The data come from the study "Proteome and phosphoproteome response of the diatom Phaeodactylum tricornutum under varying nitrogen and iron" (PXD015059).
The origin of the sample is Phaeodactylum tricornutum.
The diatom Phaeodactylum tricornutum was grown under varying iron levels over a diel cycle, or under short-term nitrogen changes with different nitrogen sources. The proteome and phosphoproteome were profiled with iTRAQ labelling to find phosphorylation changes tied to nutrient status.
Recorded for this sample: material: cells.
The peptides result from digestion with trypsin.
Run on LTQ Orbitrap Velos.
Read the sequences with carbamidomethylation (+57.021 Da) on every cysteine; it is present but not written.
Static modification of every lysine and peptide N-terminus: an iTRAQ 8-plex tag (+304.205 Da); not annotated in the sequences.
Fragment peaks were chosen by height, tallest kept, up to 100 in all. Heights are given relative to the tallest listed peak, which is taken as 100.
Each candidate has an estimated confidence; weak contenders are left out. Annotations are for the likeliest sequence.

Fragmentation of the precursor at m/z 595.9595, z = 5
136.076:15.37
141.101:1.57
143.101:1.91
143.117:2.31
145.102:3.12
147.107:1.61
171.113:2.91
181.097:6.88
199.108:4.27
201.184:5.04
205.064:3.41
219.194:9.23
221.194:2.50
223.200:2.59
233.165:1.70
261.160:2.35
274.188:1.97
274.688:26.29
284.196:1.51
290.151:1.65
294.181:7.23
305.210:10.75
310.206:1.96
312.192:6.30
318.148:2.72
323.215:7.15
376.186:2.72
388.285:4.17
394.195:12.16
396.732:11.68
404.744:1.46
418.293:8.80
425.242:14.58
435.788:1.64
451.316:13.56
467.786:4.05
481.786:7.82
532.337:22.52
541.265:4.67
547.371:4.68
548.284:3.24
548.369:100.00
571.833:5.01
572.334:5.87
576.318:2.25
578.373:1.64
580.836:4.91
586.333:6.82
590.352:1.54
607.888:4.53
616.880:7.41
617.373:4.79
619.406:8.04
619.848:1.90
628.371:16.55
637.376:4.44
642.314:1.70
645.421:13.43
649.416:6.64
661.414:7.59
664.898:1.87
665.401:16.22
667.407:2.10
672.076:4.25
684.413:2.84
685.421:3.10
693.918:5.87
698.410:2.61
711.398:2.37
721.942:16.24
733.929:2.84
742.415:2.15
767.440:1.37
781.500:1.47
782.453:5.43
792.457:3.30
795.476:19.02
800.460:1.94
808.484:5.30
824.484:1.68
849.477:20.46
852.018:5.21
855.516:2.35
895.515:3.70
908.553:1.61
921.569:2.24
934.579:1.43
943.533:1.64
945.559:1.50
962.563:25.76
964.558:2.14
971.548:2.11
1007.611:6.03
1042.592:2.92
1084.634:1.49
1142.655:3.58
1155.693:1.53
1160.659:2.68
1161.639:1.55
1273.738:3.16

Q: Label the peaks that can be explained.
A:
136.076,imm Y
143.117,internal GL-CO
171.113,internal GL
181.097,internal PT-H2O
199.108,internal PT
205.064,internal M(+15.99)G
233.165,internal LF-CO
261.160,internal LF
274.688,y2++
294.181,internal LPT-H2O
305.210,intact tag
310.206,y3++
312.192,internal LPT
318.148,internal IM(+15.99)G
376.186,internal FLD
418.293,b1
451.316,y1
532.337,b2
548.369,y2
607.888,y5++
619.406,y3
645.421,b3
661.414,internal LDK
665.401,y6++
667.407,internal KYA
672.076,y12+++
685.421,internal PTLLFL
711.398,internal DKY
721.942,y7++
792.457,b4
795.476,y8++
808.484,internal FLDK
824.484,internal LDKY
849.477,b5
852.018,y9++
908.553,y10++
962.563,b6
1007.611,y12++
1042.592,b7-NH3
1142.655,b8-H2O
1160.659,b8
1273.738,b9

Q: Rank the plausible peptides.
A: LNIM(+15.99)GLPTLLFLDKYAPK
Confidence in the match: secure, 99%